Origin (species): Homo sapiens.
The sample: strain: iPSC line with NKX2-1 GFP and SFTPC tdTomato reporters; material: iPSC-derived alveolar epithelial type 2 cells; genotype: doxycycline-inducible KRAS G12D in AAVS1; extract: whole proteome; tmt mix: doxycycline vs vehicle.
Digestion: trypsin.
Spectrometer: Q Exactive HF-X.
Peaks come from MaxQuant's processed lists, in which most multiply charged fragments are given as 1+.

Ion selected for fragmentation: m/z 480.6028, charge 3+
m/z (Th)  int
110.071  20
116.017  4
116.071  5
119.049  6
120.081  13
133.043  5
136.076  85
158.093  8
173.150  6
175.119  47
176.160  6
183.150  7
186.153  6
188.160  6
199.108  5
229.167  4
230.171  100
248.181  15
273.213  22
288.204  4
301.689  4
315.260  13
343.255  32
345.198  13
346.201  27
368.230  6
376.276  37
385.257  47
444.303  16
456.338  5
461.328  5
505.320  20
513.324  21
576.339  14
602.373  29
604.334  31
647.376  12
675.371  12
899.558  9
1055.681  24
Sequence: [TMT6plex]-LTC[Carbamidomethyl]AYPEK[TMT6plex]
Assignment confidence: near certain
Other candidates: n/a
Modified residues: a TMT 6/10/11-plex tag on the N-terminus, carbamidomethylation on C3 and a TMT 6/10/11-plex tag on K8 | Calculated mass: 1438.7896 Da | Error: -2.1 ppm | Share of listed intensity explained: 54% | Taxon: Homo sapiens | Neutral mass: 1438.787 Da | Residues whose order the peaks leave open: none
Peak labels: intact tag 230.171; Imm-Y 136.076; y1 376.276; b1 343.255; b3 604.334; y3 602.373; y2 505.320; b2 444.303; a3 576.339; a1 315.260; b4 675.371; a4 647.376; Imm-C(cam) 133.043; y3^2 301.689